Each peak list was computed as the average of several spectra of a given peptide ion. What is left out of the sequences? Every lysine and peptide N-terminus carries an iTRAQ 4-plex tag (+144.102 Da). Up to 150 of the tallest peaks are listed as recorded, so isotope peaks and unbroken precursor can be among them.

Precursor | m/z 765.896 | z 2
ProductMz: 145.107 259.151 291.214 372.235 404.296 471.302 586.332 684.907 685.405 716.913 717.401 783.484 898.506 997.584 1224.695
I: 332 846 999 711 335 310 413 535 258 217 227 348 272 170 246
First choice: NIVDM(ox)S(ph)NLIK [very high, 99%]
Modified residues: oxidation on M5 and phosphorylation on S6
Molecular formula: C57[13C]6H112N15[15N]2O22PS
Bond coverage: 6 of 9
Order taken from the database: M5-L8
Peak identities:
- y1 +K, 291.214
- y2 +I, 404.296
- b1 +N, 259.151
- b2 +I, 372.235
- b3 +V, 471.302
- b4 +D, 586.332
- tag ion, 145.107

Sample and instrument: The sample analysed here came from Plasmodium falciparum. Which fragmentation method? HCD.